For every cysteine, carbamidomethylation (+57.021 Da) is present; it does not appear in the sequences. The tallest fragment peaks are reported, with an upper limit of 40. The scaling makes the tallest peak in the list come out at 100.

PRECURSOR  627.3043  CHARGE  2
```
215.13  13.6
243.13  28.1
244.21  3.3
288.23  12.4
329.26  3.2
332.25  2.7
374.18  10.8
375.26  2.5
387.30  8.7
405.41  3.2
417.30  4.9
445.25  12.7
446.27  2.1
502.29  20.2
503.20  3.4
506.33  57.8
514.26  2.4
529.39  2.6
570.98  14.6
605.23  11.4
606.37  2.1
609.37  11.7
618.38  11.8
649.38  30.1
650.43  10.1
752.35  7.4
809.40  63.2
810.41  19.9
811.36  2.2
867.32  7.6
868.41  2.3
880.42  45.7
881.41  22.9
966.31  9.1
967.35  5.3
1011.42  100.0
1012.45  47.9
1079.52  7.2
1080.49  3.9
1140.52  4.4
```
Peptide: IEMACFDVIR (confidence 0.99)
Chemical formula: C54H88N14O16S2 | Mass error: -0.3 ppm | Explained intensity: 96% | Bond coverage: 9 of 9 | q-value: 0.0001 | Order taken from the database: none
Peak labels: 288.23: y2, 387.30: y3, 502.29: y4, 649.38: y5, 809.40: y6, 405.41: y6^2, 880.42: y7, 1011.42: y8, 506.33: y8^2, 1140.52: y9, 570.98: y9^2, 243.13: b2, 374.18: b3, 445.25: b4, 605.23: b5, 752.35: b6, 867.32: b7, 966.31: b8, 1079.52: b9, 215.13: a2, 417.30: a4, 618.38: p-18^2, 375.26: b3+i, 446.27: b4+i, 503.20: y4+i, 606.37: b5+i, 650.43: y5+i, 810.41: y6+i, 868.41: b7+i, 881.41: y7+i, 967.35: b8+i, 1012.45: y8+i, 1080.49: b9+i

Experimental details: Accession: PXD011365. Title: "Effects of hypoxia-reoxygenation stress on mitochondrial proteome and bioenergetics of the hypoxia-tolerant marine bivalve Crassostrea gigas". Source species: Magallana gigas. Gill mitochondria isolated; total proteins separated by 1D PAGE and in-gel trypsin digested (LTQ Orbitrap Classic), or phosphoproteins enriched with Pro-Q Diamond, short 1D PAGE cleanup, in-gel digestion, StageTips; C18 nanoLC, data-dependent CID MS/MS on LTQ Orbitrap Velos. Sample conditions: material: gill mitochondria; extract: phosphoprotein-enriched mitochondrial proteins. Enzyme: trypsin. Expect fragment mass errors of up to 0.5 m/z.